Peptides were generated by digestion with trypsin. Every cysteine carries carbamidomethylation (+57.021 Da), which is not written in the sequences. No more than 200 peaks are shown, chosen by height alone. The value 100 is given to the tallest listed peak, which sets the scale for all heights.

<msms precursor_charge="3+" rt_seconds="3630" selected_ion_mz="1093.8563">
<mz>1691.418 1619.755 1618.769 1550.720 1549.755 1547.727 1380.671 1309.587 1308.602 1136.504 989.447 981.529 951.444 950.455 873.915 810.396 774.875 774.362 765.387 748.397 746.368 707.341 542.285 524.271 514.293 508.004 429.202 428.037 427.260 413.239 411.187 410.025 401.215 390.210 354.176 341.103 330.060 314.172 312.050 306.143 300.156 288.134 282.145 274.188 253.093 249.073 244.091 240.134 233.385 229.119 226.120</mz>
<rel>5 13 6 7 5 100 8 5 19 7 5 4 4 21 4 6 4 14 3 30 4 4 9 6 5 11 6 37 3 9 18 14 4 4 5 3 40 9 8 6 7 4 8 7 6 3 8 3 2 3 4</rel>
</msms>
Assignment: EVAELLGFTITEDDGAAPAATAADSDKTESQR
Probability: 0.90
Close rivals: none found
Mods: none; Chemical formula: C137H219N37O56; Theoretical neutral mass: 3278.5426 Da; Mass error: +1.4 ppm; Explained intensity: 56%; Neutral mass: 3278.547 Da
Interpreted peaks:
229.119 → b2
240.134 → internal AAP
244.091 → internal DGA
282.145 → b3-H2O
288.134 → internal GFT-H2O
300.156 → b3
306.143 → internal GFT
314.172 → internal AEL
390.210 → y3
411.187 → b4-H2O
413.239 → internal VAEL
429.202 → b4
524.271 → b5-H2O
542.285 → b5
748.397 → y6
774.362 → y15 2+
873.915 → y18 2+
950.455 → y8
1308.602 → y12
1547.727 → y15
1618.769 → y16